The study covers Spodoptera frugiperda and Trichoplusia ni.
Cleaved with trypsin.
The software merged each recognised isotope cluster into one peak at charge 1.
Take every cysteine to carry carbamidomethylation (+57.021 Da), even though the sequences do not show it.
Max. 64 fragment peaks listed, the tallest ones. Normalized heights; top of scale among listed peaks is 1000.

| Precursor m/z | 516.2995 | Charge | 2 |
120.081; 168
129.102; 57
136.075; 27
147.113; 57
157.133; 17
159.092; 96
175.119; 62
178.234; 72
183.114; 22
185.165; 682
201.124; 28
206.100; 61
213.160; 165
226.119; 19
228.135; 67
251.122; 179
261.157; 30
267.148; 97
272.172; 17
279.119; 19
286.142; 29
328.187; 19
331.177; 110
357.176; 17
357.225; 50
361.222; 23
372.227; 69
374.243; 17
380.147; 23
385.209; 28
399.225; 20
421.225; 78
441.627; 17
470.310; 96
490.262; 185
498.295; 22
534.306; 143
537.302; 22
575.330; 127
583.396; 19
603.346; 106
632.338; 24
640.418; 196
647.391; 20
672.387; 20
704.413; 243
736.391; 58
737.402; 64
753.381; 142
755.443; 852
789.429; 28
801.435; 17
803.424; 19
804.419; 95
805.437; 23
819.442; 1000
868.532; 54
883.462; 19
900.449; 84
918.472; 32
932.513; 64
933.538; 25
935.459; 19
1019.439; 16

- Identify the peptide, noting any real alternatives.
  1. VIDGLLVM[+15.9949]R: confident

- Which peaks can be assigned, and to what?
  175.12 [y1], 421.23 [y3], 534.31 [y4], 647.39 [y5], 704.41 [y6], 819.44 [y7], 932.51 [y8], 213.16 [b2], 328.19 [b3], 385.21 [b4], 498.30 [b5], 357.23 [y3-CH4SO], 470.31 [y4-CH4SO], 583.40 [y5-CH4SO], 640.42 [y6-CH4SO], 755.44 [y7-CH4SO], 801.44 [y7-H2O], 868.53 [y8-CH4SO], 185.17 [a2], 286.14 [IDG internal], 399.23 [IDGL internal]

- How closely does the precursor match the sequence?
  The m/z should be 516.2995 in theory, so the error is -0.1 ppm.

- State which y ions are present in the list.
  y1, y3, y4, y5, y6, y7 and y8.

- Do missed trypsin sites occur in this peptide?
  No missed sites.